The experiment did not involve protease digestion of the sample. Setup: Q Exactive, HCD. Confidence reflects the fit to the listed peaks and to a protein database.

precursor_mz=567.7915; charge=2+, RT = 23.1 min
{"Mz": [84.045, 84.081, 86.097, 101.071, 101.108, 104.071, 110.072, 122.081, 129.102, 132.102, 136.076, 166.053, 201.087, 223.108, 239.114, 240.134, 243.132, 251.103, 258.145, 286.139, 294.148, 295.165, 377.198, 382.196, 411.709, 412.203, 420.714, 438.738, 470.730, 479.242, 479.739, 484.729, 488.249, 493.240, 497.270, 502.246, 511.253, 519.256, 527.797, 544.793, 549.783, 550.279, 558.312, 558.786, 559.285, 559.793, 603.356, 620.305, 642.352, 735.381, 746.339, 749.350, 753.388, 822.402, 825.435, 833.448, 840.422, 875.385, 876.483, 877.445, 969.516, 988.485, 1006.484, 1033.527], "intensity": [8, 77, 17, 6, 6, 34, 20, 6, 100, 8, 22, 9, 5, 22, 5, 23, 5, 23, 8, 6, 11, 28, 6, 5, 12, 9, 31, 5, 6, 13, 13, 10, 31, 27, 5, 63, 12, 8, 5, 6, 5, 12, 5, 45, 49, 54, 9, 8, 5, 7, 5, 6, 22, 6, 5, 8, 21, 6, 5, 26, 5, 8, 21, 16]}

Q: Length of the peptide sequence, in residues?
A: It has 9 residues.

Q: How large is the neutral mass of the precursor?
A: 1133.568 Da, i.e. (m/z − 1.00728) × 2.

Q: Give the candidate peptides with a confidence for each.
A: KEKETHSYL
Certainty: near certain, 99%

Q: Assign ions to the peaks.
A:
| m/z | ion |
|---|---|
| 84.045 | E-H2O immonium |
| 84.081 | K-NH3 immonium |
| 86.097 | L/I immonium |
| 101.108 | a1+ |
| 110.072 | H immonium |
| 132.102 | y1+ |
| 136.076 | Y immonium |
| 223.108 | int. SY-CO |
| 239.114 | int. TH |
| 240.134 | b2-H2O+ |
| 251.103 | int. SY |
| 258.145 | b2+ |
| 295.165 | y2+ |
| 377.198 | b6++ |
| 382.196 | y3+ |
| 411.709 | b7-H2O++ |
| 412.203 | b7-NH3++ |
| 420.714 | b7++ |
| 493.240 | b8-H2O++ |
| 497.270 | b4-H2O+ |
| 502.246 | b8++ |
| 519.256 | y4+ |
| 558.786 | precursor-H2O++ |
| 559.285 | precursor-NH3++ |
| 620.305 | y5+ |
| 735.381 | b6-H2O+ |
| 749.350 | y6+ |
| 753.388 | b6+ |
| 840.422 | b7+ |
| 877.445 | y7+ |
| 1006.484 | y8+ |

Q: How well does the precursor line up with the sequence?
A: From the calculated m/z, 567.7931, an error of -2.9 ppm follows.

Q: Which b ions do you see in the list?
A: b2, b6, b7 and b8.